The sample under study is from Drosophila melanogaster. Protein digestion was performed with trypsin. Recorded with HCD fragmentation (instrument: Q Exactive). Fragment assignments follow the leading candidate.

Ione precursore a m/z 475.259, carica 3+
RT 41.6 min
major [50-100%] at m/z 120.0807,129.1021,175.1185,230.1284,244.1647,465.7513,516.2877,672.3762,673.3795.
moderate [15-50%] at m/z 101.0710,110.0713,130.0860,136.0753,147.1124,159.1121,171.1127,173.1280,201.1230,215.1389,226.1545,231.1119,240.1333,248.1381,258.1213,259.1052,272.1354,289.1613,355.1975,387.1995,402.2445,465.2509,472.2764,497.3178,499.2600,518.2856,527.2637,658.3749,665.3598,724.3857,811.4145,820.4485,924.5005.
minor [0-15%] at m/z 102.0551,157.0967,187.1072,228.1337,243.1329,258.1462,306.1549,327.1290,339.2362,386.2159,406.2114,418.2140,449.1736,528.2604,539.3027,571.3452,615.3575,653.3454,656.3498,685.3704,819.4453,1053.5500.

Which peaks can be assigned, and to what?
y1+ +R: 175.12
y3+ +NI: 402.24
y4+ +H: 539.30
y5+ +N: 653.35
y6+ +A: 724.39
y7+ +S: 811.41
y7++: 406.21
y8+ +L: 924.50
y9+ +E: 1053.55
b2+ +IG: 171.11
b3+ +S: 258.15
b3-H2O+: 240.13
imm(E): 102.06
imm(H): 110.07

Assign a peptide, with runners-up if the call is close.
IGSLELSANHNIR [firm, 98%]

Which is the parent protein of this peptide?
ATP-dependent RNA helicase p62 (Rm62, P19109), residues 489 to 501 (other genes whose proteins hold it: 1).

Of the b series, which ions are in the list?
b2 and b3.

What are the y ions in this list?
y1, y3, y4, y5, y6, y7, y8 and y9.

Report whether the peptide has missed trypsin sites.
None were missed.